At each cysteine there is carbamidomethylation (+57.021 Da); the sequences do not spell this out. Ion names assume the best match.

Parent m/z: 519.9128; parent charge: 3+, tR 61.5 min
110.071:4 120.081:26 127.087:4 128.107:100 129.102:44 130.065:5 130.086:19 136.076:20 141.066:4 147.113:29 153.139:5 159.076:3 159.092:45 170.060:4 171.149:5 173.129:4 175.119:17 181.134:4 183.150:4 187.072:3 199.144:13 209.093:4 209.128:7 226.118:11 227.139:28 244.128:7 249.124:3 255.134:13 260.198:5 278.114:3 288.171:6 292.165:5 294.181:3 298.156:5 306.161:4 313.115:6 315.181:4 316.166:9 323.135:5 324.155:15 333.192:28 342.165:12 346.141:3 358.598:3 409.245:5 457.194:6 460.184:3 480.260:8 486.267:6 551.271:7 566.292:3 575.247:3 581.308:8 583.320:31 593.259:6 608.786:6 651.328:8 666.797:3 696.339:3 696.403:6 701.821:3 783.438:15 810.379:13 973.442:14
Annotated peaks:
a1	128.107
immonium W	159.092
y1-18	129.102
y1	147.113
b2	227.139
y2	333.192
immonium F	120.081
immonium Y	136.076
y1-17	130.086
b3-18	324.155
y7	973.442
y6	810.379
a2	199.144
b3	342.165
y2-17	316.166
y3	480.260
y4	581.308
internal DK	244.128
y8^2	551.271
b2-18	209.128
y9^2	608.786
b4	457.194
internal KY	292.165
y2-18	315.181
internal AD	187.072
internal YN	278.114
internal TF	249.124
internal AD-28	159.076
y11^2	701.821
y5	696.339
Top hit: (ac)-IADDKYNDTFWK
Match probability: 99%
Mods: acetylation on the N-terminus
Calculated monoisotopic mass: 1556.7147 Da
Precursor mass error: +1.2 ppm
Share of listed intensity explained: 69%
Cleavages seen: 11 of 11
Taxon: Homo sapiens

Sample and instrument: The biological material was derived from Homo sapiens. The proteins had been digested by trypsin. Fragmentation used: HCD.